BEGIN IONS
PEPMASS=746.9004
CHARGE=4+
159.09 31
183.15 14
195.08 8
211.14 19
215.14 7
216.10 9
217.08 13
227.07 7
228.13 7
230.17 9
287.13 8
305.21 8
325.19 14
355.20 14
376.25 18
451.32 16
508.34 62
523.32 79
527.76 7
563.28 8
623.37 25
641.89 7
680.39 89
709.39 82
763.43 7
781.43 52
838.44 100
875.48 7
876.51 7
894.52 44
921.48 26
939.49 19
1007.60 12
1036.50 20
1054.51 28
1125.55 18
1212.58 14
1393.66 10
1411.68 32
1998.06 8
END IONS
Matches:
1) [TMTpro]-AFWETDASQAEINPLILTGDGK[TMTpro] (confident, 99%)
Mods: a TMTpro tag on the N-terminus and a TMTpro tag on K22
Monoisotopic mass: 2983.5788 Da
Intensity explained: 92%
Bonds covered: 16 of 21
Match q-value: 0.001
Stretches of unproven order: Q9-A10, E11-L15
Peak assignments:
- y1, 451.32
- y2, 508.34
- y3, 623.37
- y4, 680.39
- y5, 781.43
- y6, 894.52
- y7, 1007.60
- b1, 376.25
- b2, 523.32
- b3, 709.39
- b4, 838.44
- b5, 939.49
- b6, 1054.51
- b7, 1125.55
- b8, 1212.58
- b10, 1411.68
- y5-H2O, 763.43
- y6-H2O, 876.51
- b5-H2O, 921.48
- b6-H2O, 1036.50
- b10-H2O, 1393.66
- PL-CO internal, 183.15
- PL internal, 211.14
- LT internal, 215.14
- SQ internal, 216.10
- TD internal, 217.08
- IN internal, 228.13
- ASQ internal, 287.13
- INP internal, 325.19
- W immonium, 159.09
- whole tag, 305.21

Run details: enzyme=trypsin. Mass spectrometer: Orbitrap Exploris 480. Fragment peaks have been charge-reduced to 1+ wherever their charge could be determined.